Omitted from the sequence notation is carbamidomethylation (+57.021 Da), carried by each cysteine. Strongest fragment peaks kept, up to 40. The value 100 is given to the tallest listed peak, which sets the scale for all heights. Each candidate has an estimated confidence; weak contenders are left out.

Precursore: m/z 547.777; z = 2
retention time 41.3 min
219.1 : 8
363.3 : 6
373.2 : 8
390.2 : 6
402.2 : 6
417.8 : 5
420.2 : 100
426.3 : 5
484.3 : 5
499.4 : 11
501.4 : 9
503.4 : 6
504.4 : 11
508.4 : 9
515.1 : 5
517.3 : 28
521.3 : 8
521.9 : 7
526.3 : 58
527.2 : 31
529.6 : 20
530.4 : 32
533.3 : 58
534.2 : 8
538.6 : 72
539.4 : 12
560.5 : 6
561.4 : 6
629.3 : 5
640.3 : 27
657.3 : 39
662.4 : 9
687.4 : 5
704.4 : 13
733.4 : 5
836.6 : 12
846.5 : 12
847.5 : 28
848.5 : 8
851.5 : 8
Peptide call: ENFK(+43.01)IGSEK
Posterior probability: 0.90
Modifications: carbamylation on K4
Formula: C47H75N13O17
Monoisotopic mass: 1093.5404 Da
Explained intensity: 45%
Backbone bonds with an ion: 4 of 8
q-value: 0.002
Protein: Fumarate hydratase class II (fumC, P07343)
Residues: 30-38
Neutral mass: 1093.539 Da
Fragment annotation:
219.1 : 8 unassigned
363.3 : 6 unassigned
373.2 : 8 b3-H2O
390.2 : 6 unassigned
402.2 : 6 y4-H2O
417.8 : 5 unassigned
420.2 : 100 y4
426.3 : 5 y7(2+)
484.3 : 5 unassigned
499.4 : 11 unassigned
501.4 : 9 unassigned
503.4 : 6 unassigned
504.4 : 11 unassigned
508.4 : 9 unassigned
515.1 : 5 unassigned
517.3 : 28 unassigned
521.3 : 8 unassigned
521.9 : 7 unassigned
526.3 : 58 unassigned
527.2 : 31 unassigned
529.6 : 20 unassigned
530.4 : 32 unassigned
533.3 : 58 y5
534.2 : 8 y5 M+1
538.6 : 72 precursor-H2O(2+)
539.4 : 12 unassigned
560.5 : 6 unassigned
561.4 : 6 unassigned
629.3 : 5 unassigned
640.3 : 27 unassigned
657.3 : 39 b5-H2O
662.4 : 9 unassigned
687.4 : 5 y6-NH3
704.4 : 13 y6
733.4 : 5 unassigned
836.6 : 12 unassigned
846.5 : 12 unassigned
847.5 : 28 unassigned
848.5 : 8 unassigned
851.5 : 8 y7

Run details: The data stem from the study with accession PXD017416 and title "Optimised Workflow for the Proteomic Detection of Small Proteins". The sample comes from Bacillus subtilis subsp. subtilis str. 168. Sample conditions: strain: 168 trp+; material: cells; extract: Lys-C digest; method: LTQ Orbitrap Elite, CID. Dissociation method: CID. Fragments were measured at unit resolution, so match them within 0.5 m/z.